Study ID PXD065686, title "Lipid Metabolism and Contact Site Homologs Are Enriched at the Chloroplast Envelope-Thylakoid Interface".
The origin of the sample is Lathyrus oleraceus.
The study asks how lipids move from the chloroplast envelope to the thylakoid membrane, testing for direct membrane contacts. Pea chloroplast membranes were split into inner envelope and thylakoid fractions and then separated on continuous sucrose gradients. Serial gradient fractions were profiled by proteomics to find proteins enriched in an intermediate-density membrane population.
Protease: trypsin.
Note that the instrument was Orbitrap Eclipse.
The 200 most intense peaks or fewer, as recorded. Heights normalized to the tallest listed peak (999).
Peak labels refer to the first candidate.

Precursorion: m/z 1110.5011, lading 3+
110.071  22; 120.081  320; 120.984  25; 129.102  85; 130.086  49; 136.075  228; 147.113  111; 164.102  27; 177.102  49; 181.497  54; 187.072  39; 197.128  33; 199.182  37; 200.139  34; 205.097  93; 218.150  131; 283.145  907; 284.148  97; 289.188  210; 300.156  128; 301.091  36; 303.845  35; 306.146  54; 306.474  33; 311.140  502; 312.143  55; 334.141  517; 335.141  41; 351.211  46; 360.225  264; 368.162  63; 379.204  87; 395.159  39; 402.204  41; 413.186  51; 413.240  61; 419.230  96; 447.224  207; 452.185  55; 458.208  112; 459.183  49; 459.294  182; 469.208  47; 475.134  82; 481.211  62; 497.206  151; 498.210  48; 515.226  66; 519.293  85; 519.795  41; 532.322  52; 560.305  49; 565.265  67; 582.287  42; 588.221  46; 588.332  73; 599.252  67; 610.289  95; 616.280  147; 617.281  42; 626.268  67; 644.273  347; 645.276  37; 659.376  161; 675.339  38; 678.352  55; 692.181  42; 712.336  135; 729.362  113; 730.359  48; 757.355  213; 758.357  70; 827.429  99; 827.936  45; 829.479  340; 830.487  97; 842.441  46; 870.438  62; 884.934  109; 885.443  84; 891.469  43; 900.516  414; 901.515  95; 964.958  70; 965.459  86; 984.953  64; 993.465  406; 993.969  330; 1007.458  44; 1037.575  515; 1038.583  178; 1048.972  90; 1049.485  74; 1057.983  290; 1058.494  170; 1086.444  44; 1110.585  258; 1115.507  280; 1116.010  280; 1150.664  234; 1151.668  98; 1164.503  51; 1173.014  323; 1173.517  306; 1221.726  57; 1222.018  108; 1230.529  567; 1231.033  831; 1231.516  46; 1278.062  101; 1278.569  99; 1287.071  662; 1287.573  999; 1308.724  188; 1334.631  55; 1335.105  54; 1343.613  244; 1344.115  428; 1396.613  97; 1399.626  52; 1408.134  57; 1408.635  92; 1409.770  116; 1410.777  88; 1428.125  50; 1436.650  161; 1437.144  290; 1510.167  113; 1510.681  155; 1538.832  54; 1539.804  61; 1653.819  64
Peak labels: 147.113 is y1 | 218.150 is y2 | 289.188 is y3 | 360.225 is y4 | 459.294 is y5 | 588.332 is y6 | 659.376 is y7 | 829.479 is y9 | 900.516 is y10 | 1037.575 is y11 | 519.293 is y11 2+ | 1150.664 is y12 | 1308.724 is y14 | 1409.770 is y15 | 1538.832 is y16 | 827.429 is y17 2+ | 884.934 is y18 2+ | 964.958 is y19 2+ | 993.465 is y20 2+ | 1057.983 is y21 2+ | 1115.507 is y22 2+ | 1173.014 is y23 2+ | 1230.529 is y24 2+ | 1287.071 is y25 2+ | 1343.613 is y26 2+ | 1408.134 is y27 2+ | 1436.650 is y28 2+ | 1510.167 is y29 2+ | 311.140 is b2 | 458.208 is b3 | 515.226 is b4 | 644.273 is b5 | 757.355 is b6 | 870.438 is b7 | 129.102 is y1-H2O | 130.086 is y1-NH3 | 200.139 is y2-H2O | 984.953 is y20-NH3 2+ | 1048.972 is y21-H2O 2+ | 1164.503 is y23-NH3 2+ | 1222.018 is y24-NH3 2+ | 1278.062 is y25-H2O 2+ | 1335.105 is y26-NH3 2+ | 1399.626 is y27-NH3 2+ | 1428.125 is y28-NH3 2+ | 626.268 is b5-H2O | 283.145 is a2 | 616.280 is a5 | 729.362 is a6 | 842.441 is a7 | 177.102 is internal FG-CO | 187.072 is internal GE | 205.097 is internal FG | 300.156 is internal GEI | 334.141 is internal FGE | 368.162 is internal YFG | 413.240 is internal GEIL | 447.224 is internal FGEI | 475.134 is internal DDDE | 497.206 is internal YFGE | 110.071 is H immonium | 120.081 is F immonium | 136.075 is Y immonium | 284.148 is a2 M+1 | 312.143 is b2 M+1 | 335.141 is internal FGE M+1 | 498.210 is internal YFGE M+1 | 519.795 is y11 2+ M+1 | 617.281 is a5 M+1 | 645.276 is b5 M+1 | 758.357 is b6 M+1 | 827.936 is y17 2+ M+1 | 830.487 is y9 M+1 | 885.443 is y18 2+ M+1 | 901.515 is y10 M+1 | 965.459 is y19 2+ M+1 | 993.969 is y20 2+ M+1 | 1038.583 is y11 M+1 | 1116.010 is y22 2+ M+1 | 1151.668 is y12 M+1 | 1173.517 is y23 2+ M+1 | 1231.033 is y24 2+ M+1 | 1278.569 is y25-H2O 2+ M+1 | 1287.573 is y25 2+ M+1 | 1344.115 is y26 2+ M+1 | 1408.635 is y27 2+ M+1 | 1410.777 is y15 M+1 | 1437.144 is y28 2+ M+1 | 1510.681 is y29 2+ M+1
Possible identities: {"FYFGEILDDDEGC[Carbamidomethyl]DDETSALHAGIAEVAAAK": "99%"}
Intensity explained: 86%; Source protein: Protein TIC 100 (KIW84_057159, A0A9D4X3G5); Position in protein: 348-378